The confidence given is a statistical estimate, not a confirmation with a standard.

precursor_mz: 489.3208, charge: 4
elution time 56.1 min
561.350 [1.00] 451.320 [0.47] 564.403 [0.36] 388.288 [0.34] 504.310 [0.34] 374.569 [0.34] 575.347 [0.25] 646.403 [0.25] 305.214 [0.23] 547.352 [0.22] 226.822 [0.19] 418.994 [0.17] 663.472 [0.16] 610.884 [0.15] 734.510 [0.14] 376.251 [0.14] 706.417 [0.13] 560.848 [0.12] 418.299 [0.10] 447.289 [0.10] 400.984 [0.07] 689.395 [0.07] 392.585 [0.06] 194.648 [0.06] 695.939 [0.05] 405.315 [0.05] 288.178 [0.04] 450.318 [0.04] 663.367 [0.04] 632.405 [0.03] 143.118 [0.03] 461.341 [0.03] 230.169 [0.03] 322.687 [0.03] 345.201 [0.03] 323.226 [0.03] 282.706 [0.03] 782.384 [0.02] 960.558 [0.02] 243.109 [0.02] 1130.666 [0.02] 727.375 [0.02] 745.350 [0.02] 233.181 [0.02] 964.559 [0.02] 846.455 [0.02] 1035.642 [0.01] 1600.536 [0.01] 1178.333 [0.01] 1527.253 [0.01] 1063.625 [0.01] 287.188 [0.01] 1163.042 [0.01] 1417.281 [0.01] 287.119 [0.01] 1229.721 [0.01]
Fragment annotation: y1 451.320; y2 564.403; y2++ 282.706; y3 663.472; y4 734.510; b1 376.251; b2 447.289; b3 504.310; b4 575.347; b5 689.395; b6++ 561.350; b7++ 610.884; b8++ 646.403; b9++ 695.939; a4 547.352; int. GAN 243.109; cleaved tag 305.214
Proposed peptide: (+304.21)-AAGANK(+304.21)VAVIK(+304.21) [99%]
Calculated mass: 1953.2557 Da; Share of listed intensity explained: 64%; Cleavages seen: 10 of 10; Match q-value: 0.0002; Precursor neutral mass: 1953.254 Da; Order not shown by the fragments: none

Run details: The sample was digested using trypsin. Mass spectrometer: Orbitrap Fusion Lumos.